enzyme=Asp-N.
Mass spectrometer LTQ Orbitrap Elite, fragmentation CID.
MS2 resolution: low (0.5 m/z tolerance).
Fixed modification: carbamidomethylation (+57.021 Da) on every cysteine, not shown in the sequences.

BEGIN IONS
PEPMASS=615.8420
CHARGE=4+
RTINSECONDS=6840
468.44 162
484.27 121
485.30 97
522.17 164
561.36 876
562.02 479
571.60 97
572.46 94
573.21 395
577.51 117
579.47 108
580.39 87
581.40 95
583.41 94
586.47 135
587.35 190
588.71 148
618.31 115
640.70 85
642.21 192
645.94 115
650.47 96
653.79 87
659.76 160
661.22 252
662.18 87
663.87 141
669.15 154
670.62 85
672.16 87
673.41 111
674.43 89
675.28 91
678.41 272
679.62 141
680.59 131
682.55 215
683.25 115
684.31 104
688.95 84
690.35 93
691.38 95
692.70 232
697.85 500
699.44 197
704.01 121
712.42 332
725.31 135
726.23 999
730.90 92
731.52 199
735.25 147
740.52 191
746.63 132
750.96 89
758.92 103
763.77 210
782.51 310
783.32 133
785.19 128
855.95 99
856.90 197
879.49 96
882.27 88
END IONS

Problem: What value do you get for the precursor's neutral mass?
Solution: M = (m/z − 1.00728) × 4 = 2459.339 Da.

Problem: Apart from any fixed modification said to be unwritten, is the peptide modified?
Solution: None.

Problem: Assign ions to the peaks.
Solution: y10^2+ at 561.36 | y12^2+ +EL at 682.55 | y13^2+ +S at 726.23 | y14^2+ +L at 782.51 | y20^3+ at 697.85

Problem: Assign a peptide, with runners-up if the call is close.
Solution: DGPTGGIVTVLSELGEPIHKLATR
Conf.: 0.99

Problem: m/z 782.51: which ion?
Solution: Peak m/z 782.51 -> y14^2+: the last 14 residues (LSELGEPIHKLATR), charge 2+.

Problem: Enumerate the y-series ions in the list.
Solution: y10, y12, y13, y14 and y20.